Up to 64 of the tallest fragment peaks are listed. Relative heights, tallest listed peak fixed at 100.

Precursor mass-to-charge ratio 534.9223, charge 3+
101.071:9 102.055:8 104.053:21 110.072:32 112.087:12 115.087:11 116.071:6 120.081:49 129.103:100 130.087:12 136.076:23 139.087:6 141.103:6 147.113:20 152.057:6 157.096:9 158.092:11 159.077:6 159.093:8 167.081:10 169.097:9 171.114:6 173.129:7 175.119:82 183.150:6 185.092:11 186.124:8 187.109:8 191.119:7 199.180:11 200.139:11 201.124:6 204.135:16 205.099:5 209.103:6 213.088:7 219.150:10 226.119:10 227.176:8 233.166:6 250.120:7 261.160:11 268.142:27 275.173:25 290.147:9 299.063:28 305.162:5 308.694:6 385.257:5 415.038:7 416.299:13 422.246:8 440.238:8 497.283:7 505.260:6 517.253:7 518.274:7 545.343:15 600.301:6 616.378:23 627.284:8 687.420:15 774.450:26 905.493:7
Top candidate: AKS[Phospho]ETTMSAAELKR
Conf.: 50%
Lower-ranked matches: AKSETT[Phospho]MSAAELKR, 25%; AKSET[Phospho]TMSAAELKR, 20%
Fragment matches for the first candidate: [(175.119, "y1"), (774.450, "y7"), (616.378, "y5"), (104.053, "immonium M"), (687.420, "y6"), (545.343, "y4"), (416.299, "y3"), (112.087, "immonium R-NH3"), (158.092, "y1-NH3"), (200.139, "b2"), (102.055, "immonium E"), (905.493, "y8"), (600.301, "b6-H3PO4"), (308.694, "y5++")]

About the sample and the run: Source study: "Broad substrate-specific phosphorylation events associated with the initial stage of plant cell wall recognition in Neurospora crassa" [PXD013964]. Taxonomy: Neurospora crassa. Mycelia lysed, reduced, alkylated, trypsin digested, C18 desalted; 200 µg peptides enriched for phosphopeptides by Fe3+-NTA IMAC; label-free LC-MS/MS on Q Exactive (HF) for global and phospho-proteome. Experimental condition: strain: FGSC 2489; genotype: wild type; medium: Vogel's salts, pre-grown on 2% sucrose; treatment: no carbon; time: 1 hour; extract: IMAC phosphopeptide enrichment.